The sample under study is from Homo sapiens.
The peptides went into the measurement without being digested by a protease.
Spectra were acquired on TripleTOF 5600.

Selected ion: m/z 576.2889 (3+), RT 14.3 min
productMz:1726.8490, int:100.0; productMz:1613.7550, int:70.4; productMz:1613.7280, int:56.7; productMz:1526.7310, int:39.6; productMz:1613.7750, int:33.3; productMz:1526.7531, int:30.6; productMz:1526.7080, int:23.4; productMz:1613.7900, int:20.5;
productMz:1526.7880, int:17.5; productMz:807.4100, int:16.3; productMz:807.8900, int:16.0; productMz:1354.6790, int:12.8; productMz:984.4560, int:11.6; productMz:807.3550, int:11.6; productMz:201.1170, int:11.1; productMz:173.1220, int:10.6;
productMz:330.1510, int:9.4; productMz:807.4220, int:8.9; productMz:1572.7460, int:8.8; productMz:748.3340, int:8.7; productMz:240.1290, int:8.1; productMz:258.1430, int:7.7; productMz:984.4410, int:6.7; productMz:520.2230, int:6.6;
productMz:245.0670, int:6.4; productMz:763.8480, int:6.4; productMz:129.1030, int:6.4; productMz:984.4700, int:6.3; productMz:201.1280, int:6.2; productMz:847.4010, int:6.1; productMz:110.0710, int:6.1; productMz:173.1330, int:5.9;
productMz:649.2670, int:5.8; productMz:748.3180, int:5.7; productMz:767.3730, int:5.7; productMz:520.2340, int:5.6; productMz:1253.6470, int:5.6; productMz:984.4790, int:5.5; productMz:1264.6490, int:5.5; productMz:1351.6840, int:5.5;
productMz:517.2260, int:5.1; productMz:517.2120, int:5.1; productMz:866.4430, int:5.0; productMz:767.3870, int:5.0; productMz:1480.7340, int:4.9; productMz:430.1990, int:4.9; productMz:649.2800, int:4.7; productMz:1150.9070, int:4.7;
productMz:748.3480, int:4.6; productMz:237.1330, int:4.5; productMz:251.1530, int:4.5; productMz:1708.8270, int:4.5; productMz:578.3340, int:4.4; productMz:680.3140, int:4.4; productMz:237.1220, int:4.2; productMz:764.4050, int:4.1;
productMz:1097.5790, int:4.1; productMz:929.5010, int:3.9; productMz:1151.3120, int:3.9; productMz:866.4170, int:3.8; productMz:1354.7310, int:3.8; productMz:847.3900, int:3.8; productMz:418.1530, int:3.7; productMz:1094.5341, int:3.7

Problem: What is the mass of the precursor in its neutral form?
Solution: Multiplying (m/z − 1.00728) by 3 gives a neutral mass of 1725.845 Da.

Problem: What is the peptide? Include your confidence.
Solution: ISGDTGVIHVVEKEED
ID confidence: 99%

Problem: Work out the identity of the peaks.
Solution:
| m/z | ion |
|---|---|
| 110.0710 | H immonium |
| 173.1330 | a2 |
| 201.1280 | b2 |
| 240.1290 | b3-H2O |
| 258.1430 | b3 |
| 520.2230 | y4 |
| 649.2670 | y5 |
| 748.3340 | y6 |
| 763.8480 | y14++ |
| 807.4100 | y15++ |
| 847.4010 | y7 |
| 984.4700 | y8 |
| 1097.5790 | y9 |
| 1253.6470 | y11 |
| 1354.6790 | y12 |
| 1526.7310 | y14 |
| 1613.7750 | y15 |
| 1726.8490 | p |

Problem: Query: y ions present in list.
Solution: y4, y5, y6, y7, y8, y9, y11, y12, y14 and y15.

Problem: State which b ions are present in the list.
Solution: b2 and b3.